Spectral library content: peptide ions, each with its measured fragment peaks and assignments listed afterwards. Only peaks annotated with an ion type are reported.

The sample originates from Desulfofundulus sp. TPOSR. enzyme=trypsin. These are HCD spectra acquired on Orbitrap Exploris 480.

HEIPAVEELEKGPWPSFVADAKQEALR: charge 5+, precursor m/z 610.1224
102.056	35 = Imm-E
110.072	12 = Imm-H
120.081	18 = Imm-F
159.093	17 = Imm-W
267.110	25 = b2
362.184	19 = b3-H2O
380.194	55 = b3
408.243	30 = y7^2
465.755	11 = y8^2
469.255	14 = KGPW internal
477.927	19 = y13^3
478.260	23 = y13^3 isotope
501.277	29 = y9^2
548.285	100 = b5
550.808	26 = y10^2
616.344	30 = y5
624.343	23 = y11^2
634.012	14 = y17^3
647.355	41 = b6
666.841	11 = b12^2
667.859	40 = y12^2
714.720	15 = y19^3
715.380	11 = b13^2
716.385	72 = y13^2
757.734	14 = y20^3
776.399	17 = b7
800.750	23 = y21^3
808.421	11 = b14^2
815.477	18 = y7
905.444	12 = b8
930.504	17 = y8
1001.544	33 = y9
1100.611	11 = y10
Estimated confidence: 99%

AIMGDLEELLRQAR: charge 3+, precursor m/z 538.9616
104.053	8 = Imm-M
157.134	39 = a2
175.120	2 = y1
185.129	12 = b2
304.097	2 = MGD internal
443.269	3 = y7^2
507.795	2 = y8^2
508.294	2 = y8^2 isotope
564.333	14 = y9^2
621.846	4 = y10^2
650.357	49 = y11^2
707.359	2 = y12-NH3^2
707.867	2 = y12-NH3^2 isotope
715.878	100 = y12^2
868.502	2 = y7-NH3
997.539	2 = y8-NH3
Estimated confidence: 99%

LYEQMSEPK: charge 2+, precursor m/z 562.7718
101.072	10 = Imm-Q
102.056	8 = Imm-E
104.053	8 = Imm-M
129.103	19 = y1-H2O
130.087	10 = y1-NH3
136.076	79 = Imm-Y
147.114	12 = y1
240.099	11 = EQ-H2O internal
244.167	60 = y2
249.161	97 = a2
258.111	8 = EQ internal
265.121	10 = YE-CO internal
277.157	22 = b2
293.116	11 = YE internal
355.201	12 = y3-H2O
460.243	26 = y4
476.181	8 = EQMS internal
591.288	24 = y5
702.318	14 = y6-NH3
719.341	34 = y6
830.378	15 = y7-H2O
848.386	100 = y7
1011.455	52 = y8
Estimated confidence: 99%

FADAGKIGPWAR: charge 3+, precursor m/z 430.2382
120.081	100 = Imm-F
175.120	7 = y1
191.118	23 = a2
219.114	7 = b2
370.247	4 = AGKI internal
414.249	4 = y7^2
442.759	8 = y8^2
478.281	9 = y9^2
529.291	10 = y4
535.793	18 = y10^2
571.312	12 = y11^2
586.311	43 = y5
699.397	31 = y6
884.514	5 = y8
Estimated confidence: 90%